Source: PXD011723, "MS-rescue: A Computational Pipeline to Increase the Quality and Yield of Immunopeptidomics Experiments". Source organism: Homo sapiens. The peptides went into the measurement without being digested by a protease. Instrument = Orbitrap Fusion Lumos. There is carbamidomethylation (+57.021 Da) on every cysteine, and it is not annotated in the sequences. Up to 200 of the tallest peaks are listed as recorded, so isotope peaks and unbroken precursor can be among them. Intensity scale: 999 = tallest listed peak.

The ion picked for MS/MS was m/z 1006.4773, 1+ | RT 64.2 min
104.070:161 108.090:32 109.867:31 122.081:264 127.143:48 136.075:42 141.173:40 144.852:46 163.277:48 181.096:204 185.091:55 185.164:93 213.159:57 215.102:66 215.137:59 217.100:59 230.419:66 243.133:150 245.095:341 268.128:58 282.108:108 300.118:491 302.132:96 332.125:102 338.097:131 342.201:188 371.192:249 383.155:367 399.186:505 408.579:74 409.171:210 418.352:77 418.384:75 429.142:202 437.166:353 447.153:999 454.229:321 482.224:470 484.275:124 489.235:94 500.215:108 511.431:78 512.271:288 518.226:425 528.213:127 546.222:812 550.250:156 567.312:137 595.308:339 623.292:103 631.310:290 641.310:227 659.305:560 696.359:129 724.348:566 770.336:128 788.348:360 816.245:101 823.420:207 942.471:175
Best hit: M[Oxidation]PSDVLEVT (0.99)
Molecular formula: C42H71N9O17S
Calculated monoisotopic mass: 1005.4689 Da
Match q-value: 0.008
Species: Homo sapiens
Precursor neutral mass: 1005.470 Da
Assigned peaks: {"181.096": "b2-CH4SO", "217.100": "a2", "245.095": "b2", "268.128": "b3-CH4SO", "282.108": "internal-PSD-H2O", "300.118": "internal-PSD", "302.132": "internal-SDV", "332.125": "b3", "342.201": "internal-VLE", "383.155": "b4-CH4SO", "399.186": "internal-PSDV", "429.142": "b4-H2O", "447.153": "b4", "482.224": "b5-CH4SO", "512.271": "internal-PSDVL", "518.226": "a5", "528.213": "b5-H2O", "546.222": "b5", "595.308": "b6-CH4SO", "631.310": "a6", "641.310": "internal-PSDVLE", "659.305": "b6", "724.348": "b7-CH4SO", "770.336": "b7-H2O", "788.348": "b7", "823.420": "b8-CH4SO", "942.471": "prec-CH4SO"}